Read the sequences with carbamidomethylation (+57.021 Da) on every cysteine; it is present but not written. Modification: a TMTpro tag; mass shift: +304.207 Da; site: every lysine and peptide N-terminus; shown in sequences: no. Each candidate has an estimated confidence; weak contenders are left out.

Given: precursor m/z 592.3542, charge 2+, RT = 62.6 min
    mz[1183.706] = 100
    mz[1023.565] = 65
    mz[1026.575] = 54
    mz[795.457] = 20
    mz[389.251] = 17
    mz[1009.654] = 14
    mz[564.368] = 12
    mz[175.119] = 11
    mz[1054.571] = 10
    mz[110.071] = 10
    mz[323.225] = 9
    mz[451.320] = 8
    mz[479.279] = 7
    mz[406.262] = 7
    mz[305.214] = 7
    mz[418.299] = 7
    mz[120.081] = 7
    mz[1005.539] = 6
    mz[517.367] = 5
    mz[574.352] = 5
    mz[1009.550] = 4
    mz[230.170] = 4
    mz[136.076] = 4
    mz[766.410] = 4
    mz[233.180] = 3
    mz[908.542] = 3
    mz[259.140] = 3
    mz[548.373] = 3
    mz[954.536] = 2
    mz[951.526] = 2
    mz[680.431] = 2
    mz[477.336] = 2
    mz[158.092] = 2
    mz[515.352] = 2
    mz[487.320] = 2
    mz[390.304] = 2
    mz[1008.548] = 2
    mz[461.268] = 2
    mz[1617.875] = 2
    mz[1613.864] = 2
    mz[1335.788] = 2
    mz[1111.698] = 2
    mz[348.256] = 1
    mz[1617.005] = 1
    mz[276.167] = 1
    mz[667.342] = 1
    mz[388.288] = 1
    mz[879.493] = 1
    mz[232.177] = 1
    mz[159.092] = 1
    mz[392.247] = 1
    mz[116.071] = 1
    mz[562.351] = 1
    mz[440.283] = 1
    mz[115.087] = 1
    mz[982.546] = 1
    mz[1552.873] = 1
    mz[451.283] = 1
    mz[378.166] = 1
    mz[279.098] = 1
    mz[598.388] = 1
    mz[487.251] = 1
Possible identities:
- LVYDITR, probability 0.99
Modified residues: only the fixed ones
Chemical formula: C48[13C]7H91N11[15N]2O15
Precursor mass error: +0.5 ppm
Measured neutral mass: 1182.694 Da
Peptide ends: one end was not made by the enzyme
Residues whose order the peaks leave open: none
Peaks accounted for: 175.119 = y(1) | 276.167 = y(2) | 389.251 = y(3) | 667.342 = y(5) | 766.410 = y(6) | 418.299 = b(1) | 517.367 = b(2) | 680.431 = b(3) | 795.457 = b(4) | 908.542 = b(5) | 158.092 = y(1)-NH3 | 259.140 = y(2)-NH3 | 487.251 = y(4)-NH3 | 390.304 = a(1) | 1183.706 = parent | 136.076 = imm(Y) | 305.214 = tag ion

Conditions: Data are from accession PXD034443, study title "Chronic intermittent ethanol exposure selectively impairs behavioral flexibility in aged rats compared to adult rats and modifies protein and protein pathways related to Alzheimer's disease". Sample from Rattus norvegicus. The sample: material: hippocampus; time: aged (70 weeks old at start); tmt mix: ethanol gavage and water gavage rats; fraction: 8. Proteolysis was carried out with trypsin. The mass spectrometer was Q Exactive HF.